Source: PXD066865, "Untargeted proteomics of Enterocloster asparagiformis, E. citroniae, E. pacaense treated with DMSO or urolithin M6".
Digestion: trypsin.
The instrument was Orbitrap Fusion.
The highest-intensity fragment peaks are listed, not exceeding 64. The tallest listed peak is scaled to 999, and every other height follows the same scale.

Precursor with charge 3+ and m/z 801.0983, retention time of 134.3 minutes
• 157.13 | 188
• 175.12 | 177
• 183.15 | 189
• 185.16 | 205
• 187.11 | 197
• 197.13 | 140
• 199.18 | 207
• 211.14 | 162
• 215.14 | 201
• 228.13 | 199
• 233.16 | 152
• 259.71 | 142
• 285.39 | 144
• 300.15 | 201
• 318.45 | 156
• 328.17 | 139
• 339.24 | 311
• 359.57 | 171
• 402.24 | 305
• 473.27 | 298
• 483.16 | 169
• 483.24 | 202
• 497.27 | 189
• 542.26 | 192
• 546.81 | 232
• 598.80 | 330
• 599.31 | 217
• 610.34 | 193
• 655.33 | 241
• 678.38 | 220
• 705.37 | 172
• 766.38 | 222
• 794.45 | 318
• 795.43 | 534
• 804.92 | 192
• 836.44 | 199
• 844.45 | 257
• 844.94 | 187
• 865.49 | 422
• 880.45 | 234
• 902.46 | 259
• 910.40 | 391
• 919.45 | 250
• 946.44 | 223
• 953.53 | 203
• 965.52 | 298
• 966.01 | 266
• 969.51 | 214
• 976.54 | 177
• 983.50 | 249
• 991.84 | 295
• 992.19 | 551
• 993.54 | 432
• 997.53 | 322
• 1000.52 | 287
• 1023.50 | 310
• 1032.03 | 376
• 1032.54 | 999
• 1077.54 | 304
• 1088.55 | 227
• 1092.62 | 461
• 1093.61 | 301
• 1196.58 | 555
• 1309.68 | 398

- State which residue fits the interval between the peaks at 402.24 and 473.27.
  Taking the difference yields 71.03, in agreement with alanine (A), residue mass 71.04.

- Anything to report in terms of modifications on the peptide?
  Modifications to report: none.

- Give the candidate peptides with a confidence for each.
  KPIPEEEMELIVQAALHAPSAK, probability 99%

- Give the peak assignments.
  183.15 = internal PI-CO; 211.14 = internal PI; 228.13 = y5-H2O++; 339.24 = b3; 402.24 = y4; 473.27 = y5; 497.27 = y10++; 542.26 = b9++; 546.81 = y11++; 598.80 = b10++; 610.34 = y6; 655.33 = b11++; 794.45 = y8; 795.43 = precursor-NH3+++; 865.49 = y9; 983.50 = y18++; 993.54 = y10; 1000.52 = b18++; 1023.50 = y19-NH3++; 1032.03 = y19++; 1088.55 = y20++; 1092.62 = y11; 1196.58 = b10; 1309.68 = b11